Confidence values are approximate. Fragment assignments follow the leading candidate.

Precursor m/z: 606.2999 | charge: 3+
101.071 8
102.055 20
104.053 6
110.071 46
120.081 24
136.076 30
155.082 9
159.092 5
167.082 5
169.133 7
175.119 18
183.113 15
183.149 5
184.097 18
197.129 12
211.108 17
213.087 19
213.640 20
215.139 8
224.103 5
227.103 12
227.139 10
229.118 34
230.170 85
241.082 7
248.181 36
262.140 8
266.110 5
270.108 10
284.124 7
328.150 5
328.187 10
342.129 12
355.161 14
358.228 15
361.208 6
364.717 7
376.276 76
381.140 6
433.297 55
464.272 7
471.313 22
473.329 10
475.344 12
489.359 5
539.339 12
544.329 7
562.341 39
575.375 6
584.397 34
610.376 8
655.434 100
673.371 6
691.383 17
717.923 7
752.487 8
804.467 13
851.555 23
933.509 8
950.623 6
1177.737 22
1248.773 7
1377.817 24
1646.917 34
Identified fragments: Imm-Q (101.071), Imm-E (102.055), Imm-M (104.053), b2 (227.139), whole tag (230.170), internal-DGP (270.108), internal-GPE (284.124), internal-PEQ (355.161), y1 (376.276), y2 (433.297), y3-H2O (544.329), y3 (562.341), y4-H2O (673.371), y4 (691.383), y5 (804.467), y6 (933.509)
ID: (ac)-ALDGPEQMELEEGK(tmt) (99%)
Mods: acetylation on the N-terminus and a TMT 6/10/11-plex tag on K14
Calculated mass: 1815.8763 Da
From protein: 26S proteasome regulatory subunit 8 (PSMC5, P62195)
Residues: 2-15
Taxon: Homo sapiens
Neutral mass: 1815.878 Da
Stretches of unproven order: A1-L2, D3-M8

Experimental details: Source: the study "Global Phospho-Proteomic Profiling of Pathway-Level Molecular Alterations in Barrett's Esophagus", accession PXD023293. Taxon: Homo sapiens. Experimental condition: material: esophageal biopsy; multiplexed: Barrett's esophagus, paired adjacent normal and non-Barrett's control biopsies. Enzyme: trypsin. Acquired on Q Exactive HF-X. Multiply charged fragments may be listed at their singly charged m/z, since the data were charge-deconvoluted.